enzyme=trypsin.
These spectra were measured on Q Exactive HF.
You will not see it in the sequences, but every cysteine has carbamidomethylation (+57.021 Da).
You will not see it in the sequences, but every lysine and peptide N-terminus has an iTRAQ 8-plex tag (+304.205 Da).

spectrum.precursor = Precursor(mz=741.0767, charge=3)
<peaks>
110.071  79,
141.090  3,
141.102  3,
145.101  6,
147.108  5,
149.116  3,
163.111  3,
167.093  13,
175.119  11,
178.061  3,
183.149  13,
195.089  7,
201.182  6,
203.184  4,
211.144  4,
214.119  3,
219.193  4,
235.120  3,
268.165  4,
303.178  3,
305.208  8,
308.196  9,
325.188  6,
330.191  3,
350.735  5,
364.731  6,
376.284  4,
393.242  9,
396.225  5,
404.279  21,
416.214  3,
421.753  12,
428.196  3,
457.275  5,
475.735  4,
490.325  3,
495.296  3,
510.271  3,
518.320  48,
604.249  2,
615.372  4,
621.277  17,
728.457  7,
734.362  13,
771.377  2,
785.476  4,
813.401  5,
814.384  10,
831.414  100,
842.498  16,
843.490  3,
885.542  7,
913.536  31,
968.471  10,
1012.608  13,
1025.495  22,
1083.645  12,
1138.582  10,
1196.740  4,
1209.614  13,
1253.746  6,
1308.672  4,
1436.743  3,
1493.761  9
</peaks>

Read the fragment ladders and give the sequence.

From precursor m/z 741.0767 and charge 3+, the neutral mass comes to 2220.208 Da.

y series, read from the C-terminus, beginning at water plus a proton (19.018):
y1 175.119: +156.101 = R
y? 303.178: +128.059 = a gap that could be Q, or A + G
y? 621.277: +318.099 = a gap, left open
y? 734.362: +113.085 = L/I
y? 831.414: +97.052 = P
y? 968.471: +137.057 = H
y? 1025.495: +57.024 = G
y? 1138.582: +113.087 = L/I
y? 1209.614: +71.032 = A
y? 1308.672: +99.058 = V
y? 1436.743: +128.071 = a gap that could be Q, or A + G
y? 1493.761: +57.018 = G
Delta mass, final y ion to intact peptide (MH+): 727.45 = a gap, left open

b-ion series, N-terminus onward, starting at 1.007 (a proton):
b1 404.279: +403.272 = V with the terminal +304.21
b2 518.320: +114.041 = N
b3 615.372: +97.052 = P
b4 728.457: +113.085 = L/I
b5 785.476: +57.019 = G
b6 842.498: +57.022 = G
b7 913.536: +71.038 = A
b8 1012.608: +99.072 = V
b9 1083.645: +71.037 = A
b10 1196.740: +113.095 = L/I
b11 1253.746: +57.006 = G

Together the steps give VNPLGGAVALGHPL<318.099><128.059>R, with each open stretch written as its mass. Any L could be I.

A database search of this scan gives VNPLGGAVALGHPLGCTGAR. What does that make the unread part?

The gap of 318.099 is GC[Carbamidomethyl]T, calculated 318.100.
The gap of 128.059 is GA, calculated 128.059.
The peptide's calculated mass is 2220.210 Da.

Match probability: 99%
What each peak is:
* 831.41 = y8
* 110.07 = immonium H
* 518.32 = b2
* 913.54 = b7
* 1025.50 = y10
* 404.28 = b1
* 621.28 = y6
* 842.50 = b6
* 1209.61 = y12
* 734.36 = y7
* 167.09 = int(GH-28)
* 1012.61 = b8
* 183.15 = int(PL-28)
* 1083.65 = b9
* 175.12 = y1
* 968.47 = y9
* 1138.58 = y11
* 814.38 = y8-17
* 1493.76 = y16
* 728.46 = b4
* 195.09 = int(GH)
* 885.54 = a7
* 325.19 = int(NPL)
* 1253.75 = b11
* 813.40 = y8-18
* 396.23 = int(PLGGA)
* 211.14 = int(PL)
* 1308.67 = y13
* 268.17 = int(PLG)
* 376.28 = a1
* 785.48 = b5
* 615.37 = b3
* 475.74 = y9-18(2+)
* 1196.74 = b10
* 416.21 = y8(2+)
* 235.12 = int(HP)
* 490.33 = a2
* 1436.74 = y15
* 428.20 = int(PLGC)
* 303.18 = y3
* 604.25 = y6-17